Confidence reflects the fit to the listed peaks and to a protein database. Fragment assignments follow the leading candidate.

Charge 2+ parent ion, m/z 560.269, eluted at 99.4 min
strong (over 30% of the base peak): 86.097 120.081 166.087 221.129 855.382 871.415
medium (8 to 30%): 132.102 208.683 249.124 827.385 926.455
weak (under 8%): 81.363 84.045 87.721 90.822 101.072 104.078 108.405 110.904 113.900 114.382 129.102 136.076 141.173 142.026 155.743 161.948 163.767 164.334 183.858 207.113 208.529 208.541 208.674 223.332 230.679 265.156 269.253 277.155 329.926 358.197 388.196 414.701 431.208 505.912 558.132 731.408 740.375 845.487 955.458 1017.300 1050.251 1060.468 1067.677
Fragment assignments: [(166.087, "y1"), (265.156, "y2"), (740.375, "y6"), (871.415, "y7"), (249.124, "b2"), (855.382, "b7"), (221.129, "a2"), (827.385, "a7"), (120.081, "immonium F")]
First choice: TFMDRGFVF (very strong, 98%)
Modified residues: none
Theoretical neutral mass: 1118.5219 Da
Share of listed intensity explained: 63%
Backbone bonds with an ion: 4 of 8
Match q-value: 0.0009
Protein match: Dedicator of cytokinesis protein 9 (DOCK9, Q9BZ29)
Order not fixed by the main ion series: T1-F2, D4-F7

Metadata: The origin of the sample is Homo sapiens. The experiment did not involve protease digestion of the sample. Instrument | orbitrap.